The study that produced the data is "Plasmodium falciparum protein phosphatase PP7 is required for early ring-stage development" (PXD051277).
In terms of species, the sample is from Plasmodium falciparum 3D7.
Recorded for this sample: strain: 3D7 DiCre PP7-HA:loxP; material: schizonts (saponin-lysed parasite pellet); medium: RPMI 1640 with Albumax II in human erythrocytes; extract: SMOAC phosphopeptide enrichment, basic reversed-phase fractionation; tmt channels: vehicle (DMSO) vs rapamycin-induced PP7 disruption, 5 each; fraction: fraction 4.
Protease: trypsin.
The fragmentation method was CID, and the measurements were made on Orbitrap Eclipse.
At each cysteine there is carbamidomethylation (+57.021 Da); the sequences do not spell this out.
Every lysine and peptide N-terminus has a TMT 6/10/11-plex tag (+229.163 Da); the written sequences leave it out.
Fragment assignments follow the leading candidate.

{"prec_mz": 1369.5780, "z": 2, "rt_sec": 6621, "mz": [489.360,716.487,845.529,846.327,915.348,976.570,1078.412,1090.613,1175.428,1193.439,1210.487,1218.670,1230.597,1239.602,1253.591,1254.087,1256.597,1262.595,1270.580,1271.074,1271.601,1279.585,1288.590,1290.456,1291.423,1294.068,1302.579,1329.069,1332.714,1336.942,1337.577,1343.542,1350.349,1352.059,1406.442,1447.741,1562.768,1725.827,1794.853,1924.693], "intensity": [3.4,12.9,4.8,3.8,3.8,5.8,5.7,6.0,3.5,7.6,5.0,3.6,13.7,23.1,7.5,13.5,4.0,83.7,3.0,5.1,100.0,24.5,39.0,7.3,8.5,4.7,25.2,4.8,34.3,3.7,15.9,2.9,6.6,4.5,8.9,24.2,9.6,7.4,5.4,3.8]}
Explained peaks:
  489.360 y2+
  716.487 y5+
  845.529 y6+
  976.570 y7+
  1090.613 y8+
  1218.670 y9+
  1332.714 y10+
  1447.741 y11+
  1562.768 y12+
  1725.827 y13+
  846.327 b5+
  1291.423 b8+
  1406.442 b9+
  1794.853 y14-H3PO4+
  915.348 b6-H3PO4+
  1078.412 b7-H3PO4+
  1193.439 b8-H3PO4+
  1924.693 b14-H3PO4+
  1337.577 prec-CH4SO++
Sequences that fit:
1. S[+79.9663]STNM[+15.9949]S[+79.9663]YDDNQNMEGGLLK (tentative, 45%)
2. SS[+79.9663]TNM[+15.9949]S[+79.9663]YDDNQNMEGGLLK (doubtful, 35%)
3. SST[+79.9663]NM[+15.9949]S[+79.9663]YDDNQNMEGGLLK (doubtful, 15%)
Positional isomers that this scan does not fully resolve.
Precursor neutral mass: 2737.141 Da